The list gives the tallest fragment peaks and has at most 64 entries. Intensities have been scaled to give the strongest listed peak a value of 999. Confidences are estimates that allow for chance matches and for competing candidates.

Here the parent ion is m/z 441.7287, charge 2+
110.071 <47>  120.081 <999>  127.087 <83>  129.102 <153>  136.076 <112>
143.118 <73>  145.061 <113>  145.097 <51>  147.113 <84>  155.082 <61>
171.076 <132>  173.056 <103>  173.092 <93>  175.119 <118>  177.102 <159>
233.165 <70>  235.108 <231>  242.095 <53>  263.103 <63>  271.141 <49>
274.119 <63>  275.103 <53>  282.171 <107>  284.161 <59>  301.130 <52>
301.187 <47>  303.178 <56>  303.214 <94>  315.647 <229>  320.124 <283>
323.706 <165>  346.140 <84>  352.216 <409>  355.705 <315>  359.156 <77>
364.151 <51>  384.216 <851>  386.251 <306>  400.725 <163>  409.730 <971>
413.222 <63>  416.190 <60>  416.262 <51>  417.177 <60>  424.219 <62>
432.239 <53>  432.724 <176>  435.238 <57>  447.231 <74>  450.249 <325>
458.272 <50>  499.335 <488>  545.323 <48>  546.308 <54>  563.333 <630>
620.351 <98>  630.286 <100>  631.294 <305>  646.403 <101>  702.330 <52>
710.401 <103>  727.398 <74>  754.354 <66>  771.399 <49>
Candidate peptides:
- N[+0.9840]GFLM[+15.9949]RK, near certain, 99%
Modifications: deamidation on N1 and oxidation on M5; Calculated mass: 881.4429 Da; Precursor mass error: -0.1 ppm; Intensity explained: 66%; From protein: Collagen alpha-3(VI) chain (COL6A3, P12111); Position in protein: 2504-2510; Organism: Homo sapiens
Interpreted peaks: {"imm. F": 120.081, "y1-H2O": 129.102, "a2": 145.061, "y1": 147.113, "b2": 173.056, "y4^2+": 282.171, "y2": 303.214, "b3": 320.124, "y5-CH4SO^2+": 323.706, "y6-CH4SO^2+": 352.216, "y5^2+": 355.705, "y6^2+": 384.216, "y3-CH4SO": 386.251, "precursor-CH4SO^2+": 409.730, "y3-H2O": 432.239, "precursor-H2O^2+": 432.724, "y3": 450.249, "y4-CH4SO": 499.335, "y4-H2O": 545.323, "y4-NH3": 546.308, "y4": 563.333, "y5-CH4SO": 646.403, "y5": 710.401}

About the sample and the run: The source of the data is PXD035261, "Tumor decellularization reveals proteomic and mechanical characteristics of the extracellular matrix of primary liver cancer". Species: Homo sapiens. The sample was digested using trypsin. MS instrument: Orbitrap Fusion Lumos | fragmentation: HCD.